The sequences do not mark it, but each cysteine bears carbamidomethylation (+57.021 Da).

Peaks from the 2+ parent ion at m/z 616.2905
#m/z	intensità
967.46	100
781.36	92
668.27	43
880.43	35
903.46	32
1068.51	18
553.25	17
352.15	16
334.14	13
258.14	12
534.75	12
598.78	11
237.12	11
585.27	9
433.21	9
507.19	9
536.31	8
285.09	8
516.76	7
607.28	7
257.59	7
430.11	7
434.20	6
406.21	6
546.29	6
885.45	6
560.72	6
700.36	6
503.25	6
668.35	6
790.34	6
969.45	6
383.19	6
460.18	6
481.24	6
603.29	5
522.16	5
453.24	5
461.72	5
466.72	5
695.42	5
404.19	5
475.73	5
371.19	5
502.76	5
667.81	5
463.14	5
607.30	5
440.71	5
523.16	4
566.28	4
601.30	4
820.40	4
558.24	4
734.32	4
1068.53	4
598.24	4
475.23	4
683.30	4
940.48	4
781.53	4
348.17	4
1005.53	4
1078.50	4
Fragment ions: 237.12 a2, 258.14 y2-NH3, 334.14 b3-H2O, 352.15 b3, 406.21 y3, 433.21 b4-H2O, 440.71 y7^2, 475.23 y8-H2O^2, 475.73 y8-H2O^2 isotope, 502.76 y9-CH4SO^2, 507.19 int. IDM[Oxidation]M, 534.75 y9^2, 546.29 b5-H2O, 553.25 y4, 607.28 p-H2O^2, 668.27 y5, 781.36 y6, 880.43 y7, 903.46 y8-CH4SO, 967.46 y8, 1068.51 y9
Likeliest peptide: YTSVIDM[Oxidation]MQK [70%]; else YTSVIDMM[Oxidation]QK [30%]
Observed mass: 1230.566 Da

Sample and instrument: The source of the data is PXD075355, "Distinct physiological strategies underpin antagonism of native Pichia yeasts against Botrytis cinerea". Organisms in this study: Pichia kudriavzevii and Pichia kluyveri. Sample conditions: material: cells from culture; treatment: mono-culture. Digestion enzyme: trypsin. The mass spectrometer was timsTOF Pro.